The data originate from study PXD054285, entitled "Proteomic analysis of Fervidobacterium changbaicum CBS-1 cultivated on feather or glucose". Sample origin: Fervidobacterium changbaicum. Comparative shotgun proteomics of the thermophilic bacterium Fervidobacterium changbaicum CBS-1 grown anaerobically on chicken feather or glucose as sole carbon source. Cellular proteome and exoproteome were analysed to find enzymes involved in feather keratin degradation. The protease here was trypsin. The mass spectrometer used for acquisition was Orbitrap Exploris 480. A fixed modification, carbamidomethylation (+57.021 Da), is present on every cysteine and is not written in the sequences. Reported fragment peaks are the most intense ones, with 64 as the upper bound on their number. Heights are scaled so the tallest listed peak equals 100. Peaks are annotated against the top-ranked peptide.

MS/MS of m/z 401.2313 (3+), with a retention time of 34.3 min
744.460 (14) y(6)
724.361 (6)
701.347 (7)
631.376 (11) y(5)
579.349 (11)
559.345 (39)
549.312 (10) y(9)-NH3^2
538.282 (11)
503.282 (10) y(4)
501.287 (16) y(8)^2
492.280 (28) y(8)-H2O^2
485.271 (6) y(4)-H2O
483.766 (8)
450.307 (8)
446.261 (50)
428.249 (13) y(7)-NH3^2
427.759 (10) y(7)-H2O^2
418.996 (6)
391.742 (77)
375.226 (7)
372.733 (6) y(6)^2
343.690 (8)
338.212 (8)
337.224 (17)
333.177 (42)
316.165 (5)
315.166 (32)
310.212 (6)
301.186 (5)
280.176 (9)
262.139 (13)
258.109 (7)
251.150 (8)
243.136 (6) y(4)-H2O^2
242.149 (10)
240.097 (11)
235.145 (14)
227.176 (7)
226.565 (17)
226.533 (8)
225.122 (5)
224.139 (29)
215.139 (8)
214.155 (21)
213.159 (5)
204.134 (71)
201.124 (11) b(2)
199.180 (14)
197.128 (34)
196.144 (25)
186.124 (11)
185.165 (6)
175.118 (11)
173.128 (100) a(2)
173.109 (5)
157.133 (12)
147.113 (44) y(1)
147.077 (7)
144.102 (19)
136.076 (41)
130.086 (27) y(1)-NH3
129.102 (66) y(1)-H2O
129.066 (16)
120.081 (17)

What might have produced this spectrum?
SLEQLKENIK
Estimated confidence: near certain, 99%

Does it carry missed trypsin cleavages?
1 altogether: after K6.

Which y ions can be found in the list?
y1, y4, y5, y6 and y8.

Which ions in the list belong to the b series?
b2.